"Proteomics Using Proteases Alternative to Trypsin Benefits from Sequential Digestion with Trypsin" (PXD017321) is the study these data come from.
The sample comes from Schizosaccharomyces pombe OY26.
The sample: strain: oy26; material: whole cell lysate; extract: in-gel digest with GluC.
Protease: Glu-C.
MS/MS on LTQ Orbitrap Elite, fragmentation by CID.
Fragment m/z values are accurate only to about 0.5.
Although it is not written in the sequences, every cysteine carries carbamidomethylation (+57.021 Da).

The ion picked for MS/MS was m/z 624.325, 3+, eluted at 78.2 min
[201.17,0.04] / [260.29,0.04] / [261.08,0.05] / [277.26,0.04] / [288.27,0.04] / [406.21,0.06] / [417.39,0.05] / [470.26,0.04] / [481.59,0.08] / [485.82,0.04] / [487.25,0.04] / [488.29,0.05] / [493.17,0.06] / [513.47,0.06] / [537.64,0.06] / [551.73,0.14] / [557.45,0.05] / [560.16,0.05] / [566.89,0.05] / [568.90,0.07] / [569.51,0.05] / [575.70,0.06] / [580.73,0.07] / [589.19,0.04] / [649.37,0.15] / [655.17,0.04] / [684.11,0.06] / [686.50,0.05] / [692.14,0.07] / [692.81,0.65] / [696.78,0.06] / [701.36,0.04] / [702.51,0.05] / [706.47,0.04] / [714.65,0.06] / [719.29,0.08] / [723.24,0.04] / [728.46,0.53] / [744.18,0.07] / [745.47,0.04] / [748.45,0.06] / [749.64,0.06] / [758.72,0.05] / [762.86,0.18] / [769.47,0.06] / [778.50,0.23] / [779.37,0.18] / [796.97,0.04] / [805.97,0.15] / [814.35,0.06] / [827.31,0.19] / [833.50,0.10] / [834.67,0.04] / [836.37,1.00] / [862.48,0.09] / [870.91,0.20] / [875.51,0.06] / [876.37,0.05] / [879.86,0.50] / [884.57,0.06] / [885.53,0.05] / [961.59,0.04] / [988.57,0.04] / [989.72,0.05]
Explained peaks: 261.08 y2; 487.25 y4; 702.51 y6; 568.90 y10^2; 778.50 y14^2; 836.37 y15^2; 879.86 y16^2; 201.17 b2; 488.29 b5; 805.97 b15^2; 862.48 b16^2; 551.73 y15-18^3; 692.81 b13^2 or y12^2; 827.31 y15-18^2 or y15-17^2; 870.91 y16-17^2 or y16-18^2
Ranked matches:
* LSDTASCPLSHSKLLLE | 0.99
Mods: only the fixed ones | Formula: C80H135N21O28S | Matched intensity: 50% | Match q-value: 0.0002 | Protein match: ATP-dependent helicase fft2 (fft2, O74842) | Organism: Schizosaccharomyces pombe | Residues the ladder does not order: T4-A5, S6-C7, P8-H11, S12-K13